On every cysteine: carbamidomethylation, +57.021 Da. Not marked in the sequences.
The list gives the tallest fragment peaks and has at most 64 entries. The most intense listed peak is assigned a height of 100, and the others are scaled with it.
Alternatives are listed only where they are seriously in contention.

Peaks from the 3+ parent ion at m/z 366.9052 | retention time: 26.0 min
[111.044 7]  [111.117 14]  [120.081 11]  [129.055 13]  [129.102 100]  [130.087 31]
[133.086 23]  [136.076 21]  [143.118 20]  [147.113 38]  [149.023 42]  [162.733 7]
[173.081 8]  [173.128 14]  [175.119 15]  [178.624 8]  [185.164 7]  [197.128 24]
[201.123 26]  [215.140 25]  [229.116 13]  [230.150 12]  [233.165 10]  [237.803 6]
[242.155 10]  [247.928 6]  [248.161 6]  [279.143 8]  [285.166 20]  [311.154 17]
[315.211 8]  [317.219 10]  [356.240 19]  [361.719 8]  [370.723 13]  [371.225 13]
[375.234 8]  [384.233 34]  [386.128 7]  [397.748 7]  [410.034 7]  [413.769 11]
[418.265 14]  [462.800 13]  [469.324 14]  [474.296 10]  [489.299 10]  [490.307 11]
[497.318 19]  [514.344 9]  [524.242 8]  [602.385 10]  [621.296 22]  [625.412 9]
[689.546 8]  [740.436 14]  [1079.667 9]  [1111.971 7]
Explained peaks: y1 +K 147.113; y5 602.385; b2 +RQ 285.166; b3 +V 384.233; b4 +L 497.318; b5 +K 625.412; b6 +D 740.436; b6++ 370.723; y1-H2O 129.102; y1-NH3 130.087; y8-H2O++ 462.800; b6-H2O++ 361.719; b7-H2O++ 418.265; a3 356.240; a4 469.324
Leading candidate: RQVLKDLVK
Match confidence: 0.99
PTMs: none | Formula: C49H91N15O13 | Calculated monoisotopic mass: 1097.6921 Da | Error: +1.5 ppm | Intensity explained: 40% | Cleavages seen: 6 of 8 | Source protein: Eukaryotic translation initiation factor 3 subunit E (EIF3E, P60228) | Residues: 271-279

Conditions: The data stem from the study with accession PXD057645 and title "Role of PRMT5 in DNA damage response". The sample was prepared from Homo sapiens. The study examines PRMT5, a symmetric arginine dimethyltransferase, and its interacting nuclear and mitochondrial proteins in human cells, and evaluates arginine methylation of these partners. The sample: treatment: untreated. Digested with trypsin. MS/MS on Orbitrap Exploris 240, fragmentation by HCD.